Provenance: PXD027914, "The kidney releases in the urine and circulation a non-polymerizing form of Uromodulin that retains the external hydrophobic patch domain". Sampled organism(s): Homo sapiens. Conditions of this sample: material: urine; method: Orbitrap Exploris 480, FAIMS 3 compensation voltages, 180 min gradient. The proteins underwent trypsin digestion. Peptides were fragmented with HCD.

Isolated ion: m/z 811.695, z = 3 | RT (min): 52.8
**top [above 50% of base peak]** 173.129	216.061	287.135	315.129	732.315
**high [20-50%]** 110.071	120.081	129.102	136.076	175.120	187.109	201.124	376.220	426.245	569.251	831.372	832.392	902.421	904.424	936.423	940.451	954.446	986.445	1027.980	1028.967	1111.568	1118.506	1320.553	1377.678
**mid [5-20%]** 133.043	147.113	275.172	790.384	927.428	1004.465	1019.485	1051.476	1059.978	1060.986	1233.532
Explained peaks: {"H immonium": 110.071, "F immonium": 120.081, "y1-H2O+": 129.102, "C(cam) immonium": 133.043, "Y immonium": 136.076, "y1+": 147.113, "internal-SV": 187.109, "b2+": 216.061, "y2+": 275.172, "a3+": 287.135, "b3+": 315.129, "y3+": 376.220, "y6+": 790.384, "y16-CH4SO++": 954.446, "y16++": 986.445, "y17-CH4SO++": 1027.980, "y17-NH3++": 1051.476, "y17++": 1059.978, "y9+": 1111.568, "y11+": 1377.678}
Ranked matches: {"[+43.0058]-GDVFTC[+57.0215]SVM[+15.9949]HEALHNHYTQK": "85%"}
PTMs: carbamylation on the N-terminus, carbamidomethylation on C6 and oxidation on M9 | Monoisotopic mass: 2432.0638 Da | Explained intensity: 53% | Cleavages seen: 9 of 19 | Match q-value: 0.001